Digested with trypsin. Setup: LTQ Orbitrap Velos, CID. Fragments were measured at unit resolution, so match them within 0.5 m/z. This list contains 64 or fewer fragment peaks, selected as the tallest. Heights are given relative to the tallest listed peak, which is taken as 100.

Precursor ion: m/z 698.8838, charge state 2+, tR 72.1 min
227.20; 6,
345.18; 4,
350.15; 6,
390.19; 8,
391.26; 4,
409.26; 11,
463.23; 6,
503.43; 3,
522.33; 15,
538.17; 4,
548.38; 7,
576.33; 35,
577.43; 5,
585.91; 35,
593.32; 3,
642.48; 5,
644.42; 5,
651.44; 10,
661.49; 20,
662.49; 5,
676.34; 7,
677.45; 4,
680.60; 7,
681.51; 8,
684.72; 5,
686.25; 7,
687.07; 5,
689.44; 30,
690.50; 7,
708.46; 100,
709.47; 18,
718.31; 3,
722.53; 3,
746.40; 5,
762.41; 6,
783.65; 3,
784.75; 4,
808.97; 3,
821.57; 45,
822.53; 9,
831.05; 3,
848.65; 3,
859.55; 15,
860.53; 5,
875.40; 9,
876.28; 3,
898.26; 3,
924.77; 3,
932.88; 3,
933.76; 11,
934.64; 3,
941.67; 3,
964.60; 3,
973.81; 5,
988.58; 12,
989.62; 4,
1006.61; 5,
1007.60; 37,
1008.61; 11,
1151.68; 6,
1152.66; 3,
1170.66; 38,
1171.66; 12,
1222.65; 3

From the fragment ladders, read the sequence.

From precursor m/z 698.8838 and charge 2+, the neutral mass comes to 1395.753 Da.

The y series goes from the C-terminus, and its starting value is water plus a proton (19.018):
y? 409.26: +390.24 = an unassigned stretch
y? 522.33: +113.07 = L/I
y? 651.44: +129.11 = E
y? 708.46: +57.02 = G
y? 821.57: +113.11 = L/I
y? 1007.60: +186.03 = W
y? 1170.66: +163.06 = Y
Delta (MH+ - last y): 226.10 = a gap (could be E + P, or L/I + L/I, in either order)

b series, read from the N-terminus, starting from a proton (1.007):
b2 227.20: +226.19 = a gap (could be E + P, or L/I + L/I, in either order)
b3 390.19: +162.99 = Y
b4 576.33: +186.14 = W
b5 689.44: +113.11 = L/I
b6 746.40: +56.96 = G
b7 875.40: +129.00 = E
b8 988.58: +113.18 = L/I
b9 1151.68: +163.10 = Y
b10 1222.65: +70.97 = A
Subtracting water and the last b ion from MH+: 156.10 = R

Together the steps give {226.19}YWLGELYAR, with each open stretch written as its mass. L = Leu or Ile.

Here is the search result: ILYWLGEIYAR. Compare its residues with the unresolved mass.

226.19: IL, 226.168 by calculation
The peptide's calculated mass is 1395.755 Da.

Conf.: 99%
Fragment matches:
b2: 227.20
b3: 390.19
y3: 409.26
y4: 522.33
a4: 548.38
b4: 576.33
b4 13C: 577.43
y9^2: 585.91
y10^2: 642.48
y5: 651.44
a5: 661.49
b5: 689.44
b5 13C: 690.50
y6: 708.46
y6 13C: 709.47
b6: 746.40
y7: 821.57
y7 13C: 822.53
b7: 875.40
b7 13C: 876.28
b8: 988.58
y8: 1007.60
y8 13C: 1008.61
b9: 1151.68
y9: 1170.66
y9 13C: 1171.66
b10: 1222.65